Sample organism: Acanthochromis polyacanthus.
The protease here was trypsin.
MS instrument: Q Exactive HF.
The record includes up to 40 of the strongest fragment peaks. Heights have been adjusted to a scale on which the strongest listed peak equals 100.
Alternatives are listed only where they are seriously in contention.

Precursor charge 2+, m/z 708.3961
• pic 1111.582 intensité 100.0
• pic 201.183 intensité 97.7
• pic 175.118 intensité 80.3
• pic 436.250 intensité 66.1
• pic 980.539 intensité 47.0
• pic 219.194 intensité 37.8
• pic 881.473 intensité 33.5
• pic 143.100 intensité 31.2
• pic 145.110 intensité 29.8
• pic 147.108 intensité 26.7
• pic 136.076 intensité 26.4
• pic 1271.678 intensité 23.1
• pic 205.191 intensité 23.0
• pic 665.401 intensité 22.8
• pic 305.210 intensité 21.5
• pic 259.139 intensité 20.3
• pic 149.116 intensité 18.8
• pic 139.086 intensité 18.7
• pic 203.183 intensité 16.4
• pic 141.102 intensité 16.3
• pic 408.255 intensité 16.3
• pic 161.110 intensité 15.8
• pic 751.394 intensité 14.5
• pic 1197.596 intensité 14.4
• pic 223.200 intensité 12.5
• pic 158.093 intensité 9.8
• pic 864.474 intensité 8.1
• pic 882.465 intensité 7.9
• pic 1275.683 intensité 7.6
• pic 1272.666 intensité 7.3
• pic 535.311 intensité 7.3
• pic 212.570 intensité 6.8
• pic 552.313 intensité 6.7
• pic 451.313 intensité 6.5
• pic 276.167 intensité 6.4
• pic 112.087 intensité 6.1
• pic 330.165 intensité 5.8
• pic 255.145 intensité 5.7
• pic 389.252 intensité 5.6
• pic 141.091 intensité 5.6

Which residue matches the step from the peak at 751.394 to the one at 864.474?
The gap amounts to 113.080; the matching residue is leucine or isoleucine (L/I) at residue mass 113.084.

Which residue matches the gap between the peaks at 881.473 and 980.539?
With a residue mass of 99.068, valine (V) matches the gap of 99.066.

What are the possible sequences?
#1 [iTRAQ8plex]-MVSEIYLTR [0.99]

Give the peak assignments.
  112.087 imm. R-NH3
  136.076 imm. Y
  158.093 y1-NH3
  175.118 y1
  259.139 y2-NH3
  276.167 y2
  305.210 whole tag
  330.165 int. SEI
  389.252 y3
  408.255 a1
  436.250 b1
  535.311 b2
  552.313 y4
  665.401 y5
  751.394 b4
  864.474 b5
  881.473 y7
  980.539 y8

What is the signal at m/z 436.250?
m/z 436.250 is labelled b1, which refers to the first residue (M), charge 1+.

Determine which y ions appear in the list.
y1, y2, y3, y4, y5, y7 and y8.

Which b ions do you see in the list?
b1, b2, b4 and b5.

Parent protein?
Plexin A4 (A0A3Q1EPL8), residues 1693 to 1701 (not unique: other genes encoding it, 9).